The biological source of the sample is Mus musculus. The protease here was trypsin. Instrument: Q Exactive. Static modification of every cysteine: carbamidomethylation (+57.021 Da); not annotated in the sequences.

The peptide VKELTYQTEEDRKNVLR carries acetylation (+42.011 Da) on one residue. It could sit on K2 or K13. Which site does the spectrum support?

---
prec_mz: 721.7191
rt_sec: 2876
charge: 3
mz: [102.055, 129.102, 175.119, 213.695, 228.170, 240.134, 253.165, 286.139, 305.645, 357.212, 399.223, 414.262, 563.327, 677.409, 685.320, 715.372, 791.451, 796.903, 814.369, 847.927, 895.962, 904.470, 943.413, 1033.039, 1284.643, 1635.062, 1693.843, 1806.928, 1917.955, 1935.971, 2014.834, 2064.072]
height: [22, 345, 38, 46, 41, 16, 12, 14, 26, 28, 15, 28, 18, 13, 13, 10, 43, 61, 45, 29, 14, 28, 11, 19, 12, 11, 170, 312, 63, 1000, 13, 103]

Looking at y13+ at 1693.843, y14+ at 1806.928 and y15+ at 1935.971, the match is with K13, not with K2. K13 is the modified position, so the peptide reads VKELTYQTEEDRK(ac)NVLR.

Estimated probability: 99%
Fragment annotation:
y1+	175.12
y6++	414.26
y11++	715.37
y12++	796.90
y13+	1693.84
y14+	1806.93
y15+	1935.97
y16+	2064.07
b2+	228.17
b3+	357.21
y10-NH3+	1284.64
y15-H2O+	1917.96
immonium E	102.06